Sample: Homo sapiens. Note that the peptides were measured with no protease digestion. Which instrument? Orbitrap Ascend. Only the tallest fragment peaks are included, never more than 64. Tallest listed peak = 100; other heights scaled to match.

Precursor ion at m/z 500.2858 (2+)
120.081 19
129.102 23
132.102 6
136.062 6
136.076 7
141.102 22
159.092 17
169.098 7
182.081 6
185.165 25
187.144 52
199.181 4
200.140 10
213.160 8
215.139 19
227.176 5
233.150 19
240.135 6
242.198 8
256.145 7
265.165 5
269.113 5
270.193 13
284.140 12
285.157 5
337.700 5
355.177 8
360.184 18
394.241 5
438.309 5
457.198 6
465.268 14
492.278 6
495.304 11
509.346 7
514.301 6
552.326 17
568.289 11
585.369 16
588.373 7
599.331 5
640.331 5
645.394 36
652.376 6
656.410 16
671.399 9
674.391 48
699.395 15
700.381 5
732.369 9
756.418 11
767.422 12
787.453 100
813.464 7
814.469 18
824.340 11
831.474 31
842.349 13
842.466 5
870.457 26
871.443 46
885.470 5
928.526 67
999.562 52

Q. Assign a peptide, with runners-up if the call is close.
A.
* APWGGVAKTL 99%

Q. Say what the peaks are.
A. 132.102 is y1, 141.102 is a2, 159.092 is imm W, 169.098 is b2, 215.139 is y2-H2O, 233.150 is y2, 285.157 is internal-GGVA, 355.177 is b3, 568.289 is b6, 588.373 is y6, 645.394 is y7, 767.422 is b8, 813.464 is y8-H2O, 831.474 is y8, 928.526 is y9, 999.562 is precursor

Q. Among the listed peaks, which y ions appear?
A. y1, y2, y6, y7, y8 and y9.

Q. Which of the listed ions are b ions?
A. b2, b3, b6 and b8.